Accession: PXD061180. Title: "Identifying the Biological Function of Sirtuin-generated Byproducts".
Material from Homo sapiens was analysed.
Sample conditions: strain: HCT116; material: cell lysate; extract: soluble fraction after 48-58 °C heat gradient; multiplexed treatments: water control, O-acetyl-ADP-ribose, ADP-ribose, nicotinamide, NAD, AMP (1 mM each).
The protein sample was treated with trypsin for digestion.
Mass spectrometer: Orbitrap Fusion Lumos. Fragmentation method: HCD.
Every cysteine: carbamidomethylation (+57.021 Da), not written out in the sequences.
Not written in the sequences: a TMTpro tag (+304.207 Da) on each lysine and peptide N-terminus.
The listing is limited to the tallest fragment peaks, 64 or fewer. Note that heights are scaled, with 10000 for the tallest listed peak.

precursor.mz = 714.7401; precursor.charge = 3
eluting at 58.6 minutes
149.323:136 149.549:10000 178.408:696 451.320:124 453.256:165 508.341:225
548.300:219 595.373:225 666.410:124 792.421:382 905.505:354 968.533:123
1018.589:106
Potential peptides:
* GGEPFLIGVSGGTASGK, fairly confident, 90%
PTMs: only the fixed ones
Monoisotopic mass: 2141.1978 Da
Precursor mass error: +0.3 ppm
Matched intensity: 15%
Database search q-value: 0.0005
Precursor neutral mass: 2141.198 Da
Specificity: one end was not made by the enzyme
Peak labels: 451.320: y1; 508.341: y2; 548.300: b3; 595.373: y3; 666.410: y4; 792.421: b5; 905.505: b6; 968.533: y8; 1018.589: b7